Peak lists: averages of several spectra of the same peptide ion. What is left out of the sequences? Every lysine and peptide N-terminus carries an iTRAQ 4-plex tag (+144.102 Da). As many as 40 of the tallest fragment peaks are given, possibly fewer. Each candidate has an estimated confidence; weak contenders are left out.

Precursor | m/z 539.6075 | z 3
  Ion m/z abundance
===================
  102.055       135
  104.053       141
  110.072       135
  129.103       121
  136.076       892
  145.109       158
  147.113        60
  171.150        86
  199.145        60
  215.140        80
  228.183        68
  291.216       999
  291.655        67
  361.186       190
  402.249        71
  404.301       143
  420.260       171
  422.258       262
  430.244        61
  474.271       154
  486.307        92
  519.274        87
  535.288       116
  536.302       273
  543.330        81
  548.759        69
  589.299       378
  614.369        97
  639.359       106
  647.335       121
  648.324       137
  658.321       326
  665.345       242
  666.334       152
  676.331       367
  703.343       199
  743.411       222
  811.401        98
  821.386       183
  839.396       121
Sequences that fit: {"TDLDSYIENMK": "99%"}
Intensity explained: 70% | Stretches of unproven order: T1-D2
Annotated peaks: [(102.055, "imm(E)"), (104.053, "imm(M)"), (136.076, "imm(Y)"), (145.109, "intact tag"), (291.216, "y1+"), (361.186, "b2+"), (422.258, "y2+"), (474.271, "b3+"), (519.274, "y3-NH3+"), (536.302, "y3+"), (589.299, "b4+"), (647.335, "y4-H2O+"), (648.324, "y4-NH3+"), (658.321, "b5-H2O+"), (665.345, "y4+"), (676.331, "b5+"), (811.401, "a6+"), (821.386, "b6-H2O+"), (839.396, "b6+")]

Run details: Derived from Plasmodium falciparum. Ion dissociation was performed by HCD.